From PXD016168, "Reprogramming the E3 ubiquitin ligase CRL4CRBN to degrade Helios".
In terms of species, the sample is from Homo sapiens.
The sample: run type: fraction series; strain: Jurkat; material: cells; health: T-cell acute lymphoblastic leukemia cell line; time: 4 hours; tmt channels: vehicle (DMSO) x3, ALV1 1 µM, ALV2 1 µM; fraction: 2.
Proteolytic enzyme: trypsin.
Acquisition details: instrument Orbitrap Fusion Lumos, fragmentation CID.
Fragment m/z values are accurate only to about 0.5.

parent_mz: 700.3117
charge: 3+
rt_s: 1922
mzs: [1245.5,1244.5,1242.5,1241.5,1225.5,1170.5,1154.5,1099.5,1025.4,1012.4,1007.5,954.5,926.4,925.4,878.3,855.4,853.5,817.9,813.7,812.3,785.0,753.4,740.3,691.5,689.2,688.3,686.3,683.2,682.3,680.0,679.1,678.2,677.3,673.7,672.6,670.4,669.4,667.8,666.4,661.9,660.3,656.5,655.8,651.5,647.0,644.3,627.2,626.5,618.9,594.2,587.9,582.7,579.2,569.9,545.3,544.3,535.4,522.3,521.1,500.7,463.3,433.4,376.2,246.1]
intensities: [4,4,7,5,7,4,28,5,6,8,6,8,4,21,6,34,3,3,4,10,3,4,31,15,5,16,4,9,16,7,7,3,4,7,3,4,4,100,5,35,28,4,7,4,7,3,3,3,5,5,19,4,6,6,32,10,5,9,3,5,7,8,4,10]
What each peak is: 376.2 = y1; 433.4 = y2; 500.7 = y7^2+; 544.3 = y8^2+; 587.9 = y9^2+; 667.8 = p-98^3+; 670.4 = b11-98^2+; 812.3 = b5; 925.4 = b6; 1012.4 = b7; 1099.5 = b8
Rank 1: [+229.1629]-DSGC[+57.0215]YISSGNS[+79.9663]DNGK[+229.1629], 0.75; alternatively [+229.1629]-DSGC[+57.0215]YISS[+79.9663]GNSDNGK[+229.1629], 0.20
Localization is not certain.
Taxon: Homo sapiens; Measured neutral mass: 2097.913 Da